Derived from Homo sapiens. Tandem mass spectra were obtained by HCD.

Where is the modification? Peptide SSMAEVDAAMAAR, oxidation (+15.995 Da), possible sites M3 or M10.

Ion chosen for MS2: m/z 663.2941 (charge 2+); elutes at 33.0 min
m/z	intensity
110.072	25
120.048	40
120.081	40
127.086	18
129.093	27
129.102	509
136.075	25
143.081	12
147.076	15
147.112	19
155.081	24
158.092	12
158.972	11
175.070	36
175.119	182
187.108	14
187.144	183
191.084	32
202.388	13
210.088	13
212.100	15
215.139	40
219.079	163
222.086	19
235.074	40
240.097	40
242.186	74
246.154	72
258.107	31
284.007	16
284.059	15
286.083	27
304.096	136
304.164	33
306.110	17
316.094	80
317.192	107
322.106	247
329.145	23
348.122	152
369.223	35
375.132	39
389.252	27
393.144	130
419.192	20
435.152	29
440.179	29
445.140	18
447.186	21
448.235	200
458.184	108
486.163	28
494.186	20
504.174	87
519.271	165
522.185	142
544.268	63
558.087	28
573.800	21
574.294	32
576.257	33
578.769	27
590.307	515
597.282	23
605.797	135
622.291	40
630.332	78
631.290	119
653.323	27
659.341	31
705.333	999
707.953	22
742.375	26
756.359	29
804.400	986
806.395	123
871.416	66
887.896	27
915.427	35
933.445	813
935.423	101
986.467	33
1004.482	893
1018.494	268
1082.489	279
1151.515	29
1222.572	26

Judged by y7 at 705.333, y8 at 804.400 and y10 at 1004.482, the fit is to M3 and not to M10. The modification is located at M3, i.e. SSM[+15.9949]AEVDAAMAAR.

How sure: almost certain
Peaks accounted for: [(175.119, "y1 +R"), (246.154, "y2 +A"), (317.192, "y3 +A"), (448.235, "y4 +M"), (519.271, "y5 +A"), (590.307, "y6 +A"), (705.333, "y7 +D"), (804.400, "y8 +V"), (933.445, "y9 +E"), (1004.482, "y10 +A"), (1151.515, "y11 +M[+15.9949]"), (576.257, "y11^2"), (175.070, "b2 +SS"), (322.106, "b3 +M[+15.9949]"), (393.144, "b4 +A"), (522.185, "b5 +E"), (158.092, "y1-NH3"), (915.427, "y9-H2O"), (986.467, "y10-H2O"), (258.107, "b3-CH4SO"), (304.096, "b3-H2O"), (329.145, "b4-CH4SO"), (375.132, "b4-H2O"), (458.184, "b5-CH4SO"), (504.174, "b5-H2O"), (147.076, "a2"), (631.290, "parent-CH4SO^2"), (143.081, "int. AA"), (191.084, "int. M[+15.9949]A-CO"), (219.079, "int. M[+15.9949]A"), (235.074, "int. SM[+15.9949]"), (306.110, "int. SM[+15.9949]A"), (348.122, "int. M[+15.9949]AE"), (435.152, "int. SM[+15.9949]AE")]